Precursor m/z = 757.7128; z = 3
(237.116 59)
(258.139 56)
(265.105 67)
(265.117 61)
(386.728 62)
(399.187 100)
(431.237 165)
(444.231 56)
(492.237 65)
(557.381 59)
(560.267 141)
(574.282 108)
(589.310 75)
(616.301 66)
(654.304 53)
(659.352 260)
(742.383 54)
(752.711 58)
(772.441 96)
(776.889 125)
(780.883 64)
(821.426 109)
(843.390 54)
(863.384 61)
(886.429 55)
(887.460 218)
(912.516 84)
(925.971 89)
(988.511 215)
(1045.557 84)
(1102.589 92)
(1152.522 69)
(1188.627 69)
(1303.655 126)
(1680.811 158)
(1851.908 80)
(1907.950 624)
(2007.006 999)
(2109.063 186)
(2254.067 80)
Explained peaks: b2 (265.117); y6^2+ (386.728); y3 (431.237); y7^2+ (444.231); y5 (659.352); y6 (772.441); y7 (887.460); y16^2+ (925.971); y8 (988.511); b11-18 (1152.522); y10 (1188.627); y11 (1303.655); y14 (1680.811); y17 (1907.950); y18 (2007.006)
First choice: YTVGGLETFDSLTDLVEHFK - confident
Chemical formula: C104H155N23O34; Calculated mass: 2270.1107 Da; Explained intensity: 62%; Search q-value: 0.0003; Source protein: Tyrosine-protein phosphatase non-receptor type 6 (PTPN6, P29350); Protein positions: 176-195; Protein's organism: Homo sapiens; Precursor neutral mass: 2270.117 Da

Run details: Sample organism: Homo sapiens. The proteins underwent trypsin digestion. Instrument | timsTOF Pro. Where isotope peaks gave a fragment's charge, it was converted to its singly charged m/z.